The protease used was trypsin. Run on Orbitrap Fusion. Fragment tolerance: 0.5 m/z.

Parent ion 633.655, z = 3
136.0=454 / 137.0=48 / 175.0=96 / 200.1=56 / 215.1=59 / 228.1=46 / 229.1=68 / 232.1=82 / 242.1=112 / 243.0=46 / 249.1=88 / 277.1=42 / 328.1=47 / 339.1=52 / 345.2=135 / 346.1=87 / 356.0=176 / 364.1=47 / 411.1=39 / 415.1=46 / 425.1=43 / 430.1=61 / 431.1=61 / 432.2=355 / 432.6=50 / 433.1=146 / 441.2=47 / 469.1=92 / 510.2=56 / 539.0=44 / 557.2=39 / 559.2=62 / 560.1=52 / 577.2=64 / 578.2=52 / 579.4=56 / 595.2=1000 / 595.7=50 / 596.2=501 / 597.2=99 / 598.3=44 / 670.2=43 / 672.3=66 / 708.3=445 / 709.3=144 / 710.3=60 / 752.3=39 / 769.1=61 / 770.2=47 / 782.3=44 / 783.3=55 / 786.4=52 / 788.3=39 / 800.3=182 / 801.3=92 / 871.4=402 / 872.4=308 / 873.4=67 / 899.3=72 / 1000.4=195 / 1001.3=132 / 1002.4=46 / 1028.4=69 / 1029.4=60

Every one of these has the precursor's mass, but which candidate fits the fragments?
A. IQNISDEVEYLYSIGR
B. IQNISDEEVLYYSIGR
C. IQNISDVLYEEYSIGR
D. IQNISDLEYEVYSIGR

Option A: IQNISDEVEYLYSIGR.

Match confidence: very high
Fragment ions:
m/z 175.0: y1
m/z 232.1: y2
m/z 345.2: y3
m/z 432.2: y4
m/z 595.2: y5
m/z 708.3: y6
m/z 871.4: y7
m/z 1000.4: y8
m/z 672.3: y11++
m/z 242.1: b2
m/z 356.0: b3
m/z 469.1: b4
m/z 800.3: b7
m/z 899.3: b8
m/z 1028.4: b9
m/z 577.2: y5-H2O
m/z 339.1: b3-NH3
m/z 782.3: b7-H2O
m/z 783.3: b7-NH3
m/z 136.0: imm Y
m/z 709.3: y6 isotope
m/z 801.3: b7 isotope
m/z 1001.3: y8 isotope